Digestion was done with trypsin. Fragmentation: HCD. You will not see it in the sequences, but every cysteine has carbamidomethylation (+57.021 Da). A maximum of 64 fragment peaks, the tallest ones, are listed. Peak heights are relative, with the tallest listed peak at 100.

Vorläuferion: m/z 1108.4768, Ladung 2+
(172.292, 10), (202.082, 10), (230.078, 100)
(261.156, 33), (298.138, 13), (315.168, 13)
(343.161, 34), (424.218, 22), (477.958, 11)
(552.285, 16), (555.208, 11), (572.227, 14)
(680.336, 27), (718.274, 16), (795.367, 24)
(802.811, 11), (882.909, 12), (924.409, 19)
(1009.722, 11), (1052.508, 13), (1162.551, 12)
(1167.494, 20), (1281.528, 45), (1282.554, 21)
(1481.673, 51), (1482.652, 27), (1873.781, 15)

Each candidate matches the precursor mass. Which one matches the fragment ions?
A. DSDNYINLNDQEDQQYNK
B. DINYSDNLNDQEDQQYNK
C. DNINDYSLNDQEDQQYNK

Answer: C, DNINDYSLNDQEDQQYNK.

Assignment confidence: very high
Interpreted peaks: a2 at 202.082, b2 at 230.078, y2 at 261.156, a3 at 315.168, b3 at 343.161, y3 at 424.218, y4 at 552.285, b5-NH3 at 555.208, b5 at 572.227, y5 at 680.336, b6-NH3 at 718.274, y6 at 795.367, y7 at 924.409, y9 at 1167.494, y10 at 1281.528, y12 at 1481.673, y15 at 1873.781